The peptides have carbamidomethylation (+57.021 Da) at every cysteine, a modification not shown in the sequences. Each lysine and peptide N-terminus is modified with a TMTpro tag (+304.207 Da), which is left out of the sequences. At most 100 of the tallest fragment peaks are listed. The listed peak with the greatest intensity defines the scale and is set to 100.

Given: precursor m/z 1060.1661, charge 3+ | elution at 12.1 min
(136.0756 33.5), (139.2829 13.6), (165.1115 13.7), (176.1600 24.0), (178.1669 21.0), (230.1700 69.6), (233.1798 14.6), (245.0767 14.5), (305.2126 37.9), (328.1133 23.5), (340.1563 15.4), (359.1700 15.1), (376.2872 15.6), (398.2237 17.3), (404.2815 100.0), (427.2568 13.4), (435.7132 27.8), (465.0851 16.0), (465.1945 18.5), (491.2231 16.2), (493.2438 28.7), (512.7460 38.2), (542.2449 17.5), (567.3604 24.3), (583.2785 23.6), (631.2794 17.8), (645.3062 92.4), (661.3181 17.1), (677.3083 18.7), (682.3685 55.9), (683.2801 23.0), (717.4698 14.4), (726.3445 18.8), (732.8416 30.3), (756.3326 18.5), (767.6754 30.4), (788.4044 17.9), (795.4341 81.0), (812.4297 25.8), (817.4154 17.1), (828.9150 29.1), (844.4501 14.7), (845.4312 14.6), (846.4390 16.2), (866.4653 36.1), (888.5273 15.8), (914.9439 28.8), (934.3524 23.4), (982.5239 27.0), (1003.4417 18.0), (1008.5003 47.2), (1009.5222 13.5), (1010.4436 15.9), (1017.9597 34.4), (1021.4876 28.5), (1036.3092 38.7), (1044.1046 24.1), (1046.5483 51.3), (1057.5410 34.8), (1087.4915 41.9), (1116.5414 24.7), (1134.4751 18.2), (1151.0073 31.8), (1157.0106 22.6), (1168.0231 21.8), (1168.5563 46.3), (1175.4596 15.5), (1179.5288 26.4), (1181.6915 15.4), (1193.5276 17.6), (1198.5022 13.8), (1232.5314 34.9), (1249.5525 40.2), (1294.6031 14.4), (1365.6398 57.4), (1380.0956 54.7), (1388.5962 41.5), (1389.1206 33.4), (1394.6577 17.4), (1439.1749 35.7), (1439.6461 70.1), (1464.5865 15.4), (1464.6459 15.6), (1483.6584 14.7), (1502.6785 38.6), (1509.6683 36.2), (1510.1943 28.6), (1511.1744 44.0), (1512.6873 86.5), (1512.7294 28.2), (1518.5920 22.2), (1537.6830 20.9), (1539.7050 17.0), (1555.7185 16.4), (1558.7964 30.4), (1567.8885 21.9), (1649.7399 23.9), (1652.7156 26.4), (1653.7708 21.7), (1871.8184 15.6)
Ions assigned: 136.0756: Y immonium | 305.2126: whole tag | 376.2872: a1+ | 398.2237: y4++ | 404.2815: b1+ | 682.3685: b3+ | 795.4341: y4+ | 845.4312: b4+ | 866.4653: y5+ | 1008.5003: b5+ | 1021.4876: y15++ | 1294.6031: y8+ | 1365.6398: y9+ | 1464.6459: b9-H2O+
Best match: VYDYYETDEFAIAEYNAPCSK with a sodium ion in place of a proton (+21.982 Da) (unlocalised)
Confidence in the match: 40%
Alternatives: none of these, probability 60%

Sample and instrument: The biological source of the sample is Homo sapiens. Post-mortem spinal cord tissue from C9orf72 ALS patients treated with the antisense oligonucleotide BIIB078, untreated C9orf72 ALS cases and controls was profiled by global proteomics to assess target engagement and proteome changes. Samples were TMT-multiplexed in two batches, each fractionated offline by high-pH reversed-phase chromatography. Digestion of the proteins employed trypsin. Mass spectrometer Orbitrap Astral, fragmentation HCD.